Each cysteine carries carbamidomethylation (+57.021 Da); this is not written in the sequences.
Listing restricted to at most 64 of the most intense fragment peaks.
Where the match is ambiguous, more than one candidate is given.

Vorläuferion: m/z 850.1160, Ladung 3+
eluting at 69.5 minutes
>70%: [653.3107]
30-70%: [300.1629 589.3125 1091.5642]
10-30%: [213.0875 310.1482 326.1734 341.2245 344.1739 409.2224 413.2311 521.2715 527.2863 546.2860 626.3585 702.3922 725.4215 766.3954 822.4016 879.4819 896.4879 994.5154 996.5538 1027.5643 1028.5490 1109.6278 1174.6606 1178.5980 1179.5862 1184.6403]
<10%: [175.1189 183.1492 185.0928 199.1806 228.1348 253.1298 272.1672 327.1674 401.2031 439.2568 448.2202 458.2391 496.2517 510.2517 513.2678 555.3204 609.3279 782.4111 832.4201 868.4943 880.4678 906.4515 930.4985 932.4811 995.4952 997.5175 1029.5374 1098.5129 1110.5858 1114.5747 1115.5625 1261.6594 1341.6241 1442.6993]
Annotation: int(SP) = 185.0928; int(PD) = 213.0875; int(IN) = 228.1348; y2 = 253.1298; a3 = 272.1672; b3 = 300.1629; y3 = 310.1482; int(PDI) = 326.1734; y4 = 409.2224; int(PDIL) = 439.2568; b5-NH3 = 510.2517; b5 = 527.2863; y10^2 = 546.2860; y6-CH4SO = 589.3125; b6-NH3 = 609.3279; b6 = 626.3585; y6 = 653.3107; b7 = 725.4215; y7 = 766.3954; a9 = 868.4943; y8 = 879.4819; b9 = 896.4879; y9 = 994.5154; y10-CH4SO = 1027.5643; y10 = 1091.5642; y11 = 1178.5980; y13 = 1442.6993
Hits:
* ADIINVVNGPITYSPDILPM(+15.99)VGPH (prob. 0.75)
* ADIINVVNGPITYSPDILP(+15.99)MVGPH (prob. 0.25)
Positional isomers that this scan does not fully resolve.
Protein match: Dimethylglycine dehydrogenase, mitochondrial (DMGDH, Q9UI17)
Taxon: Homo sapiens
Precursor neutral mass: 2547.326 Da

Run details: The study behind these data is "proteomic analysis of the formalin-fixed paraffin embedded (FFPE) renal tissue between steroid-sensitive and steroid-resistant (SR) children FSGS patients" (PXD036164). Sample species: Homo sapiens. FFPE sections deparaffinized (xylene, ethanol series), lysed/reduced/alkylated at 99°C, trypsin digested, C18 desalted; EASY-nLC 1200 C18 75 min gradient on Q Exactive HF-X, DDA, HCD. Sample conditions: material: kidney biopsy, formalin-fixed paraffin-embedded; clinical group: focal segmental glomerulosclerosis (children). The peptides come from proteins digested with trypsin. How were the ions fragmented? By HCD.